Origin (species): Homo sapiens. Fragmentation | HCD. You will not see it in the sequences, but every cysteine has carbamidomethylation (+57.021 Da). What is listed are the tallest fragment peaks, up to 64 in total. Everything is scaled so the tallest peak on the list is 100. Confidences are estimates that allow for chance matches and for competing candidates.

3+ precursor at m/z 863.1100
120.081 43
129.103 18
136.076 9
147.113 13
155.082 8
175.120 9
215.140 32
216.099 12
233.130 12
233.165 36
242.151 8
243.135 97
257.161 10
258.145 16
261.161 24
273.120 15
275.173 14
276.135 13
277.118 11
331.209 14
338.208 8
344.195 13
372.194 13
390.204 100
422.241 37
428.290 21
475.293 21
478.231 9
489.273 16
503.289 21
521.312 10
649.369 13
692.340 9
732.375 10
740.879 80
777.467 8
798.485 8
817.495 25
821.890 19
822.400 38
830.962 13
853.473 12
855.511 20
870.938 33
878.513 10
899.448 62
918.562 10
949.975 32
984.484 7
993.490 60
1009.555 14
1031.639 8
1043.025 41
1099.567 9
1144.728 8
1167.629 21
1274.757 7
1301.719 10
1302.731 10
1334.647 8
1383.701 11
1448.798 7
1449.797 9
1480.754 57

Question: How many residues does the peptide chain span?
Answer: Number of residues: 24.

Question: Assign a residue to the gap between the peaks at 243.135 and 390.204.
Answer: With a residue mass of 147.068, phenylalanine (F) matches the gap of 147.069.

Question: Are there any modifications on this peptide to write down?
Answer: Yes, oxidation on M16.

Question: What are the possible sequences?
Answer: LEFIVSTGPYPSESAM[Oxidation]TKAVFPLS
Chance of being right: 0.99

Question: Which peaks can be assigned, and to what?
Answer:
mz,ion
1009.555,y9
1167.629,y11
1383.701,y13
692.340,y13++
1480.754,y14
740.879,y14++
822.400,y15++
870.938,y16++
899.448,y17++
949.975,y18++
993.490,y19++
1043.025,y20++
1099.567,y21++
243.135,b2
390.204,b3
503.289,b4
732.375,y14-NH3++
984.484,y19-H2O++
372.194,b3-H2O
215.140,a2
475.293,a4
155.082,GP internal
233.165,FI-CO internal
261.161,FI internal
489.273,EFIV internal
120.081,imm. F
136.076,imm. Y

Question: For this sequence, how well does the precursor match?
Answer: The error is +6.0 ppm, given a calculated m/z of 863.1049.

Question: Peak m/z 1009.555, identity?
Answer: The signal at m/z 1009.555 corresponds to y9, namely the last 9 residues (MTKAVFPLS), charge 1+.

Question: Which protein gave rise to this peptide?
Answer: Protein-glutamine gamma-glutamyltransferase E (TGM3, Q08188), residues 54 to 77.

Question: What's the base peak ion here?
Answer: At m/z 390.204: b3, corresponding to the first 3 residues (LEF), charge 1+.